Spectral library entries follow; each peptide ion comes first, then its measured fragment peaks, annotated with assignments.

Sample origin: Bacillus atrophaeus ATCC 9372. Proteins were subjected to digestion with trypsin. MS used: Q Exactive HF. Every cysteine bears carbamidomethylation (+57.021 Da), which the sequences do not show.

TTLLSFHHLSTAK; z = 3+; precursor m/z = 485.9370
101.071	73
110.072	361 imm(H)
112.076	115
117.396	49
120.081	505 imm(F)
129.102	569 y1-18
130.086	999 y1-17
136.075	205
147.112	307 y1
157.097	325
159.076	66
171.148	300
175.106	635 a2
175.121	139
181.060	114
185.091	411 b2-18
187.144	279 internal TL-28
197.127	97 internal TL-18
198.087	110
199.144	167
199.180	448 internal LL-28
201.122	128 y2-17
203.102	384 b2
207.112	124 internal SF-28
215.138	256 internal TL
217.063	322
218.150	166 y2
227.174	196 internal LL
232.140	363
235.107	76 internal SF
245.059	122
254.827	60
262.085	317
274.186	106
285.134	58 internal FH
298.175	215 b3-18
303.426	71
314.206	107 internal LLS
319.196	109 y3
328.687	73 y6(2+)
354.149	83
361.182	260
370.206	56
388.211	86 y7-18(2+)
392.133	73
397.219	400 y7(2+)
406.229	237 y4
409.153	132
437.245	91
444.710	120
453.228	162
462.176	71
462.512	119
465.258	112
467.857	101
470.756	289 y8(2+)
474.266	313
476.716	97
477.211	100
494.274	282
509.222	100 internal SFHH
514.270	603 y9(2+)
519.307	170 y5
561.299	948
570.809	573 y10(2+)
618.343	65 y11-18(2+)
622.307	161
627.353	330 y11(2+)
628.348	95
641.340	153
656.375	487 y6
678.376	123
708.366	616
728.410	67
735.394	81
756.393	96
788.363	74
793.426	200 y7
805.382	80
822.403	143
833.375	100
940.491	94 y8
972.346	75
1027.528	361 y9
Estimated probability: 99%

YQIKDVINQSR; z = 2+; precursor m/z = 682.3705
101.071	13 imm(Q)
129.102	275
136.075	463 imm(Y)
159.328	13
168.789	11
175.118	59 y1
181.097	315
214.154	21
215.878	12
242.154	19
242.186	111 internal IK
262.150	34 y2
264.133	56 a2
275.102	164 b2-17
292.128	999 b2
295.154	21
303.468	14
349.634	13
350.212	14
357.216	25
390.207	35 y3
405.213	116 b3
456.279	18 internal IKDV
471.752	27 y8-17(2+)
472.233	40
472.741	15
480.265	150 y8(2+)
487.229	25 y4-17
496.243	16
504.250	156 y4
536.807	157 y9(2+)
569.361	12
571.203	12
591.833	123 y10-18(2+)
592.328	168 y10-17(2+)
600.834	52 y10(2+)
606.323	16
617.335	219 y5
624.343	15
630.326	16 b5-18
648.332	69 b5
662.275	20
662.606	27
664.849	61
665.345	64
668.278	49
668.614	67
673.362	21 precursor-18(2+)
673.855	55 precursor-17(2+)
710.838	13
716.403	343 y6
719.413	21
725.365	22
747.399	44 b6
814.404	27 y7-17
831.430	767 y7
834.842	18
843.846	18
860.478	19 b7
873.949	21
942.499	30 y8-17
959.524	694 y8
1055.575	17 y9-17
1072.608	589 y9
Estimated probability: 99%